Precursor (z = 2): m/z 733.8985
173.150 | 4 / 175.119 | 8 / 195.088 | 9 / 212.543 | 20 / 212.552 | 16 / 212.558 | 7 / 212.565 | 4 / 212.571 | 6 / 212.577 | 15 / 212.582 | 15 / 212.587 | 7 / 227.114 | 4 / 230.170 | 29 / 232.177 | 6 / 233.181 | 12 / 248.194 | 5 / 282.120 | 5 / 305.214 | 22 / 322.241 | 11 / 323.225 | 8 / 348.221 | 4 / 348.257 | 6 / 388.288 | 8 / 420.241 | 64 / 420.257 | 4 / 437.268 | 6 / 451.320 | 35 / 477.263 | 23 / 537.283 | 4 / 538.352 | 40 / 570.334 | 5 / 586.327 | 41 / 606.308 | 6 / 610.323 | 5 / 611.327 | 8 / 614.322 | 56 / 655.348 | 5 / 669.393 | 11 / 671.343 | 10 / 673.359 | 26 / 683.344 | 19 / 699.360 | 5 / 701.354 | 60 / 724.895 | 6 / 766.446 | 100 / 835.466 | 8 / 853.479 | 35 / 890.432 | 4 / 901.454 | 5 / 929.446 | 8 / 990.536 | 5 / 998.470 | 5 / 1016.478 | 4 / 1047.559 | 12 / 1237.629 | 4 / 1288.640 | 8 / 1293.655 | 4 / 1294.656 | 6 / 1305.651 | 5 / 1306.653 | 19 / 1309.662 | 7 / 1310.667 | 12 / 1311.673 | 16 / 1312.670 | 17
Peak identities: 195.088 [int GH], 282.120 [int GHS], 305.214 [intact tag], 420.241 [b1], 451.320 [y1], 477.263 [b2], 538.352 [y2], 586.327 [a3], 614.322 [b3], 669.393 [y3], 673.359 [a4], 683.344 [b4-18], 701.354 [b4], 724.895 [precursor-18(2+)], 766.446 [y4], 835.466 [y5-18], 853.479 [y5], 901.454 [a6], 929.446 [b6], 990.536 [y6], 998.470 [b7-18], 1016.478 [b7], 1047.559 [y7]
Proposed sequence: (+304.21)-DGHSPMSK(+304.21)
Match confidence: 99%
Modified residues: a TMTpro tag on the N-terminus and a TMTpro tag on K8 | Calculated mass: 1465.7844 Da | Error: -1.4 ppm | Bond coverage: 7 of 7 | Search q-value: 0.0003 | Precursor neutral mass: 1465.782 Da | Order not fixed by the main ion series: none

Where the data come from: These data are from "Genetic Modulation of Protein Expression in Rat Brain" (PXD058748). The sample comes from Rattus norvegicus. Sample details: material: whole brain. Cleaved with trypsin. Spectra were recorded on Orbitrap Fusion using HCD fragmentation.